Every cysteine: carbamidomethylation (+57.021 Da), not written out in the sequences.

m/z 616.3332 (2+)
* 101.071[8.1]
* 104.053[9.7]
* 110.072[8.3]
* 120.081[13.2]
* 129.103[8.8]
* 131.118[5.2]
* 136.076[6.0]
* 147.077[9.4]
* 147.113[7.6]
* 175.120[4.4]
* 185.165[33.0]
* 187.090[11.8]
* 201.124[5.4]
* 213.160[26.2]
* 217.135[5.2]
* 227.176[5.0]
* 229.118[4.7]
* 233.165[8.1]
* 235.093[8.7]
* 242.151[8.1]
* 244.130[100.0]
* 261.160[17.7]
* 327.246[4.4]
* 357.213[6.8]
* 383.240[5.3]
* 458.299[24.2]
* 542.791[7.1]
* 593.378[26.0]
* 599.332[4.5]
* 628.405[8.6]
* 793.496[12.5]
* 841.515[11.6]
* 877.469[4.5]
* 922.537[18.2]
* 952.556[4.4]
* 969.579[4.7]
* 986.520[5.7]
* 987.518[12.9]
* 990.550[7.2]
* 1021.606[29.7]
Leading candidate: MMQGGVGIPTIK
Probability correct: 0.90
Theoretical neutral mass: 1230.6465 Da
Precursor error: +4.4 ppm
Cleavages seen: 5 of 11
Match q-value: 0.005
Residues the ladder does not order: G4-V6, G7-I8, P9-I11
Marked peaks: 101.07 is imm Q; 104.05 is imm M; 129.10 is y1-H2O; 147.11 is y1; 235.09 is a2; 458.30 is y4; 628.41 is y6; 841.52 is y9; 952.56 is y10-NH3; 969.58 is y10

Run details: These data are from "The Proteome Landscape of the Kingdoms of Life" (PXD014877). Sample conditions: organism: Gallus gallus; fraction: high-pH fraction 7. The enzyme used for digestion was trypsin. Acquisition details: instrument Q Exactive, fragmentation HCD.